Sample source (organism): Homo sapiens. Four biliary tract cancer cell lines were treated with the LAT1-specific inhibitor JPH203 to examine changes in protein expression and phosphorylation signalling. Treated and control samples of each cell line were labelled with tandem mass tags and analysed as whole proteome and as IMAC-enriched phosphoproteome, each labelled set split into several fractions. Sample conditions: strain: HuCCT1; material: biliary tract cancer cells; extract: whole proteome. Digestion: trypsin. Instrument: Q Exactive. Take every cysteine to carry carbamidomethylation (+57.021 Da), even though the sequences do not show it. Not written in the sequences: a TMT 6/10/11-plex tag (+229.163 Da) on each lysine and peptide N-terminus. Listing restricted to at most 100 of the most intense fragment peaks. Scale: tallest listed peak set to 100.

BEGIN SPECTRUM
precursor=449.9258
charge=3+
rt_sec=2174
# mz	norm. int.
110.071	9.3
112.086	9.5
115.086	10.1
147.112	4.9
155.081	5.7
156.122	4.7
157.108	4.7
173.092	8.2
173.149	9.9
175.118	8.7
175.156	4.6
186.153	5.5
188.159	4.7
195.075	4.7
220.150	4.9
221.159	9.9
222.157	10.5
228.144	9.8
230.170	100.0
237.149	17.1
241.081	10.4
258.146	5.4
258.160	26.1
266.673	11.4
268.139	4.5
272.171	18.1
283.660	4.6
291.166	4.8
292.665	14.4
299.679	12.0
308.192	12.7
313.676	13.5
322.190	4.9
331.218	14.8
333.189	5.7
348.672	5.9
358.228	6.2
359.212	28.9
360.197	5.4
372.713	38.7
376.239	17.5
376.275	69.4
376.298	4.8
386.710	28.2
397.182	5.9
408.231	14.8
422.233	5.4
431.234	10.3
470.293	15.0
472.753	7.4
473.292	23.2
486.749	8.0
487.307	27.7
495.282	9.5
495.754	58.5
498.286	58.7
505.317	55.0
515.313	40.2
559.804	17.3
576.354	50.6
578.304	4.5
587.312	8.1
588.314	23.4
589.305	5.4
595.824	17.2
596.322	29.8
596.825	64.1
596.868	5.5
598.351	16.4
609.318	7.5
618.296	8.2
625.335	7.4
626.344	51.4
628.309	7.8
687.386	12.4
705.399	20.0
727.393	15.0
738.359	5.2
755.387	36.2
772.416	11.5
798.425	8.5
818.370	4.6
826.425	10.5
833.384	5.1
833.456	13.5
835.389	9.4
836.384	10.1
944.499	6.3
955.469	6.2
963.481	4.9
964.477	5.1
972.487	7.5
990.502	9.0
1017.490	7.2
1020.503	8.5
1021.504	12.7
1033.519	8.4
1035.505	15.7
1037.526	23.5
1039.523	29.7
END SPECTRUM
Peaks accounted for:
376.275,y1
505.317,y2
576.354,y3
705.399,y4
833.456,y5
495.282,y6++
359.212,b1
515.313,b2
258.160,b2++
322.190,b3++
772.416,b4
386.710,b4++
422.233,b5++
972.487,b6
486.749,b6++
487.307,y2-H2O
687.386,y4-H2O
498.286,b2-NH3
626.344,b3-NH3
313.676,b3-NH3++
755.387,b4-NH3
826.425,b5-NH3
955.469,b6-NH3
331.218,a1
944.499,a6
112.086,immonium R-NH3
230.170,intact tag
First choice: ERQEAEK (99%)
Modifications: only the fixed ones
Intensity explained: 46%
Bond coverage: 6 of 6
Species: Homo sapiens
Precursor neutral mass: 1346.756 Da
Residues the ladder does not order: none